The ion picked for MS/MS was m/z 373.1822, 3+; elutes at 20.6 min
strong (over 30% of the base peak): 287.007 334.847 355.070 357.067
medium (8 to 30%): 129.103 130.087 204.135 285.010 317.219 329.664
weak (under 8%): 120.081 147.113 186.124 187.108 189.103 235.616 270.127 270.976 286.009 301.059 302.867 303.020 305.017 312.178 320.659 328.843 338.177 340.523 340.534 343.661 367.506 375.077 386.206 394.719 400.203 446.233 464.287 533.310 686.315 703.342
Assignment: KKDDS(ph)FLGK
Match confidence: 99%
Mods: phosphorylation on S5 | Cleavages seen: 5 of 8 | Protein match: Alpha-parvin (PARVA, Q9NVD7) | Protein positions: 24-32 | Species: Homo sapiens | Precursor neutral mass: 1116.525 Da | Order taken from the database: D3-S5
Fragment annotation: immonium F at 120.081 | b2^2 at 129.103 | y1-NH3 at 130.087 | y1 at 147.113 | y2-H2O at 186.124 | y2-NH3 at 187.108 | y2 at 204.135 | b4-NH3^2 at 235.616 | y3 at 317.219 | precursor-H3PO4^3 at 340.523 | precursor-NH3^3 at 367.506 | y8-H3PO4^2 at 446.233 | y4 at 464.287 | y5-H3PO4 at 533.310 | b6-H3PO4 at 703.342

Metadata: Taxonomy: Homo sapiens. The sample: material: brain tissue, entorhinal cortex; clinical group: Alzheimer's disease (Braak stage III-IV); extract: Fe(III)-IMAC phosphopeptide enrichment. Proteolysis was carried out with trypsin. The peptide ions were fragmented by HCD; the mass spectrometer was Q Exactive HF.